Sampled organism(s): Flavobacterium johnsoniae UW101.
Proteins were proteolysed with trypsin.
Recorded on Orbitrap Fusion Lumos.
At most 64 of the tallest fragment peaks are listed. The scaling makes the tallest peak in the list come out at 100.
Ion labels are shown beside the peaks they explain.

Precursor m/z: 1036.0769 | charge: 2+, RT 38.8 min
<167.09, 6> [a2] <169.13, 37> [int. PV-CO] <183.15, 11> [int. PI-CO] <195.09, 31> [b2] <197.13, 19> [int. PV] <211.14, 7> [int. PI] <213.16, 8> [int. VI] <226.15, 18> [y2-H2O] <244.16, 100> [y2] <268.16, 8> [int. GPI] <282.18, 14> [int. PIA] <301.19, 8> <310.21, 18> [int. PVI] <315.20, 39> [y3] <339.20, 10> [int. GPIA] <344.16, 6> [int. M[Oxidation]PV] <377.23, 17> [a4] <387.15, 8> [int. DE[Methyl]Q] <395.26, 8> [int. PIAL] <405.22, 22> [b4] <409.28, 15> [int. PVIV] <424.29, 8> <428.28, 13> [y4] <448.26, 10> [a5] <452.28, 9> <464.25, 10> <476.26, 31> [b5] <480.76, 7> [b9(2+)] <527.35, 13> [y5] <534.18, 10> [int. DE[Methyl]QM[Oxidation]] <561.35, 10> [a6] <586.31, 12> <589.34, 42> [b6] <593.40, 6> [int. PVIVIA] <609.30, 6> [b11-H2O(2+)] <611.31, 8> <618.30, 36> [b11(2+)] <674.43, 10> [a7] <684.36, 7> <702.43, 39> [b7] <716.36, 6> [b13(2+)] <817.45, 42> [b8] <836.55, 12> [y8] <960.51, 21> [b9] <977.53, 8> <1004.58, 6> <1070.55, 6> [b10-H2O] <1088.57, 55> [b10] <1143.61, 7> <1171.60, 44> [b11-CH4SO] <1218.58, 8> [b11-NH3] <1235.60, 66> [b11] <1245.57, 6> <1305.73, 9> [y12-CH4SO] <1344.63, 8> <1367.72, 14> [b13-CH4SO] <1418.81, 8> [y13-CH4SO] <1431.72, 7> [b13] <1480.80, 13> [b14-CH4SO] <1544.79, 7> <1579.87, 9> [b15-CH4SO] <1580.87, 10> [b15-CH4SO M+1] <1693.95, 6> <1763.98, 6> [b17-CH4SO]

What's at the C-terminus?
K = lysine.

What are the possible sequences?
HGPIALIDE[Methyl]QM[Oxidation]PVIVIAPK
Estimated confidence: 90%
Next best: nothing close

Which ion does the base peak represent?
m/z 244.16, ion y2, the last 2 residues (PK), charge 1+.

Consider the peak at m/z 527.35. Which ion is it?
m/z 527.35 is identified as y5, representing the last 5 residues (VIAPK), charge 1+.

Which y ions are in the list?
y2, y3, y4, y5 and y8.